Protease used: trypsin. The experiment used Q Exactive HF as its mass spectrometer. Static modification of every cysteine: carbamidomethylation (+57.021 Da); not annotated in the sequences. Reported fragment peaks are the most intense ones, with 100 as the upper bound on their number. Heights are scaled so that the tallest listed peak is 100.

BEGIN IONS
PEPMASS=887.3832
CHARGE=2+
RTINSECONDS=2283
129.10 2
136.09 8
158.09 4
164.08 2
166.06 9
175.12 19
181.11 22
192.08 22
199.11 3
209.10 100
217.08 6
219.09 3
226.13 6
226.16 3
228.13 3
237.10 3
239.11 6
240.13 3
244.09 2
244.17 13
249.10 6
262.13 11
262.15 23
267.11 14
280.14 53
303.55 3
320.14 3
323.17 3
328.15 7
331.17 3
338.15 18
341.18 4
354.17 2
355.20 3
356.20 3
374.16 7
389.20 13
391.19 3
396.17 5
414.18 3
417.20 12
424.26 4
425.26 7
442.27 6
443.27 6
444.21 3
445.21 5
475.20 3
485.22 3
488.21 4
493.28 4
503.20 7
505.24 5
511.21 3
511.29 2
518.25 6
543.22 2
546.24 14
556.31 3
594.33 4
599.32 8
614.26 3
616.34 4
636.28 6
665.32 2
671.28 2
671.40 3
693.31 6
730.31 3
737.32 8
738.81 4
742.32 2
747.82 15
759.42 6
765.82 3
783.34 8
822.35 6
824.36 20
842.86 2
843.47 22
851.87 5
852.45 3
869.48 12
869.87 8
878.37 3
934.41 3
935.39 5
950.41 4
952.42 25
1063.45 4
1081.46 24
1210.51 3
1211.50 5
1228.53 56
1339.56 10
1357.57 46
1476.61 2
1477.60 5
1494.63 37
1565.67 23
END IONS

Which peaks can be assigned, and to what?
209.10 b2 | 1228.53 y10 | 280.14 b3 | 1357.57 y11 | 1494.63 y12 | 952.42 y8 | 1081.46 y9 | 262.15 y2 | 1565.67 y13 | 181.11 a2 | 824.36 y7 | 175.12 y1 | 338.15 int(AHE) | 747.82 y12²⁺ | 267.11 int(HE) | 546.24 b5 | 389.20 a4 | 417.20 b4 | 262.13 b3-H2O | 1339.56 y11-H2O | 737.32 y6 | 783.34 y13²⁺ | 249.10 int(HE-H2O) | 693.31 b6 | 239.11 int(HE-CO) | 822.35 b7 | 518.25 a5 | 636.28 y5 | 217.08 int(ES) | 505.24 y4 | 935.39 y8-NH3 | 851.87 y14²⁺ | 1211.50 y10-NH3 | 396.17 int(HEF-H2O) | 1477.60 y12-NH3 | 488.21 y4-NH3 | 950.41 b8 | 738.81 y12-H2O²⁺ | 1063.45 y9-H2O | 158.09 y1-NH3 | 1210.51 y10-H2O | 878.37 precursor-H2O²⁺ | 414.18 int(HEF) | 934.41 y8-H2O | 485.22 int(AHEF) | 475.20 int(HAHE) | 391.19 y3 | 320.14 int(AHE-H2O) | 244.09 int(NE) | 543.22 int(HEFE) | 842.86 y14-H2O²⁺ | 665.32 a6 | 1476.61 y12-H2O

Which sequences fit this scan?
- AHAHEFEQSTMNESR [99%]

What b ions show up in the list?
b2, b3, b4, b5, b6, b7 and b8.

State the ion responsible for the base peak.
Ion: b2. m/z: 209.10. Corresponds to the first 2 residues (AH), charge 1+.

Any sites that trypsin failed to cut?
No site was missed.

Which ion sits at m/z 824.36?
It is y7 at m/z 824.36: the last 7 residues (STMNESR), charge 1+.